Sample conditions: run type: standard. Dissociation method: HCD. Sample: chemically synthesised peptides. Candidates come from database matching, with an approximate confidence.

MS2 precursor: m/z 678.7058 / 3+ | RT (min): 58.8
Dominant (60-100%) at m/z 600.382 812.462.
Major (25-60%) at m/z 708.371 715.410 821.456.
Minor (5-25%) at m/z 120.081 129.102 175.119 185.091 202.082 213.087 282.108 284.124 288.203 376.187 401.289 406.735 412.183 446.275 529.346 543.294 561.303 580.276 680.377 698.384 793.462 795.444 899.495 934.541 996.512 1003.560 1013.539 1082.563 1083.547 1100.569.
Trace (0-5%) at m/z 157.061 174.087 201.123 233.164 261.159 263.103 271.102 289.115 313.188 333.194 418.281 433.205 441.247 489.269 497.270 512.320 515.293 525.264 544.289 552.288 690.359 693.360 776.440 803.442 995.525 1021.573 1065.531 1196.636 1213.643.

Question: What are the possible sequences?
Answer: KGFLDFILSNSPDAQLLR (0.99)

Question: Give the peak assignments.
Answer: F immonium (120.08), int(SN-CO) (174.09), y1 (175.12), int(SP) (185.09), int(LS) (201.12), int(SN) (202.08), int(PD) (213.09), int(FL-CO) (233.16), int(FL) (261.16), int(DF) (263.10), int(SNS-H2O) (271.10), int(PDA) (284.12), y2 (288.20), int(SNS) (289.12), int(AQL) (313.19), b3 (333.19), int(FLD) (376.19), y3 (401.29), y7(2+) (406.74), int(PDAQ) (412.18), a4 (418.28), int(GFLD) (433.21), y8-H2O(2+) (441.25), b4 (446.28), int(LDFI) (489.27), y4-NH3 (512.32), int(PDAQL) (525.26), y4 (529.35), b5-H2O (543.29), b5 (561.30), y5 (600.38), a6 (680.38), b6-H2O (690.36), y6-NH3 (698.38), b6 (708.37), y6 (715.41), a7 (793.46), y7-NH3 (795.44), b7-H2O (803.44), y7 (812.46), b7 (821.46), y8 (899.50), b8 (934.54), y9-H2O (995.53), y9-NH3 (996.51), b9-H2O (1003.56), y9 (1013.54), b9 (1021.57), y10-H2O (1082.56), y10-NH3 (1083.55), y10 (1100.57), y11-NH3 (1196.64), y11 (1213.64)

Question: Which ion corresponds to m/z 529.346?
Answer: m/z 529.346 is identified as y4, representing the last 4 residues (QLLR), charge 1+.

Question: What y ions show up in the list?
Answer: y1, y2, y3, y4, y5, y6, y7, y8, y9, y10 and y11.

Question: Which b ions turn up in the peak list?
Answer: b3, b4, b5, b6, b7, b8 and b9.